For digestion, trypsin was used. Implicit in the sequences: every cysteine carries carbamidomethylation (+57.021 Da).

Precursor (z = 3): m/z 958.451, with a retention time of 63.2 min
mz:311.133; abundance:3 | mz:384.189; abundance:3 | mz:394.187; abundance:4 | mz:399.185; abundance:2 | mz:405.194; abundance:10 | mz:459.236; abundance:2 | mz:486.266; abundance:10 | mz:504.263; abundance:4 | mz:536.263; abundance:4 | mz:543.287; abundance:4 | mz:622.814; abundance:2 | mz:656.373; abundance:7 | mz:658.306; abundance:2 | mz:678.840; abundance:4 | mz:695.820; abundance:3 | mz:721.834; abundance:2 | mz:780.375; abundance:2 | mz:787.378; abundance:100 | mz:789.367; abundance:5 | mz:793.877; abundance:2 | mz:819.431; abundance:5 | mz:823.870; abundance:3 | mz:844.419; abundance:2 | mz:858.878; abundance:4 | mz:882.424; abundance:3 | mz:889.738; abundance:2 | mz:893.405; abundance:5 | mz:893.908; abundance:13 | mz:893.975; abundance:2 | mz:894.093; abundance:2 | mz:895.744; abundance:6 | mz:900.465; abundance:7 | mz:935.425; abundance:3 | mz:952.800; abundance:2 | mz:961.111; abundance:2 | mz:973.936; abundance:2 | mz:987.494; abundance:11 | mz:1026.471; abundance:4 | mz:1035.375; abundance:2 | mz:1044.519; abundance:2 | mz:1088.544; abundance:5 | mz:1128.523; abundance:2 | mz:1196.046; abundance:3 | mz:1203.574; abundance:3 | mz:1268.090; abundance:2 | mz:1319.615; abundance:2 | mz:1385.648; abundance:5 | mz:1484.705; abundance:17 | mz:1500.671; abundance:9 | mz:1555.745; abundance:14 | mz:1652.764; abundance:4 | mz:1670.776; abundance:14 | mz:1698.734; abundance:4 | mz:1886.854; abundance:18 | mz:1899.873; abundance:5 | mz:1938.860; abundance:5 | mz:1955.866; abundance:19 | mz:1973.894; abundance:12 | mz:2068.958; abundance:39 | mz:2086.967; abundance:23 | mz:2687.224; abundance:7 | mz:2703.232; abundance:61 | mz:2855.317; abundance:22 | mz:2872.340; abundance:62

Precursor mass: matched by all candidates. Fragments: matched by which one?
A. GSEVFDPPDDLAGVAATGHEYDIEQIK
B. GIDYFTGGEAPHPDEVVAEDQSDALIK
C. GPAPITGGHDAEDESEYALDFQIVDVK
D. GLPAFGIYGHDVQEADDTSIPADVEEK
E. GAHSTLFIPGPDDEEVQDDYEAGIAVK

Choice D (GLPAFGIYGHDVQEADDTSIPADVEEK).

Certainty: 0.99
Peaks accounted for: y3 405.194, b5 486.266, y4 504.263, y10-17^2+ 536.263, b6 543.287, b7 656.373, y7 787.378, b8 819.431, y15^2+ 823.870, b17^2+ 893.405, y8 900.465, b18-17^2+ 935.425, y9 987.494, y10 1088.544, y11 1203.574, y23^2+ 1268.090, b14 1484.705, y14-18 1500.671, b15 1555.745, b16-18 1652.764, b16 1670.776, b18 1886.854, b19-18 1955.866, b19 1973.894, b20-18 2068.958, b20 2086.967, y25 2703.232